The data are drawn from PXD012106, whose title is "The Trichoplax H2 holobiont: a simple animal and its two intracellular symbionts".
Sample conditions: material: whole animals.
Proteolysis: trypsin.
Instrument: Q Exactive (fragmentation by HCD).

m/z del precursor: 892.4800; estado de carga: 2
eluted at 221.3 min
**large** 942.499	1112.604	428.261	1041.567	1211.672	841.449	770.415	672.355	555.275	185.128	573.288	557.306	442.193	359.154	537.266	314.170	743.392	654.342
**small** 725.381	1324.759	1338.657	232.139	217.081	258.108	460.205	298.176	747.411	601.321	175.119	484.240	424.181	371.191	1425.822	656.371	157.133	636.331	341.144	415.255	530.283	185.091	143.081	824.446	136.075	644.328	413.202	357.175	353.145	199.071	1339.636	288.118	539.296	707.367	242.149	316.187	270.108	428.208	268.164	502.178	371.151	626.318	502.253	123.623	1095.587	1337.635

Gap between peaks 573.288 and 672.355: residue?
The gap comes to 99.067. The residue that fits is valine (V), residue mass 99.068.

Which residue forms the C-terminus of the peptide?
R = arginine.

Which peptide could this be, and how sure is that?
AADTTLVAVTANVEPVGR
Assignment confidence: 0.99

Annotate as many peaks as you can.
* 143.081 = b2
* 175.119 = y1
* 199.071 = int DT-H2O
* 217.081 = int DT
* 232.139 = y2
* 258.108 = b3
* 270.108 = int ADT-H2O
* 288.118 = int ADT
* 298.176 = int TTL-H2O
* 316.187 = int TTL
* 341.144 = b4-H2O
* 359.154 = b4
* 415.255 = int TTLV
* 428.261 = y4
* 442.193 = b5-H2O
* 460.205 = b5
* 539.296 = y5-H2O
* 555.275 = b6-H2O
* 557.306 = y5
* 573.288 = b6
* 654.342 = b7-H2O
* 656.371 = y6
* 672.355 = b7
* 725.381 = b8-H2O
* 743.392 = b8
* 770.415 = y7
* 824.446 = b9-H2O
* 841.449 = y8
* 942.499 = y9
* 1041.567 = y10
* 1095.587 = y11-NH3
* 1112.604 = y11
* 1211.672 = y12
* 1324.759 = y13

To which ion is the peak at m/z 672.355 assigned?
The ion at m/z 672.355 is b7, corresponding to the first 7 residues (AADTTLV), charge 1+.

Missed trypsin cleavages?
Count: 0.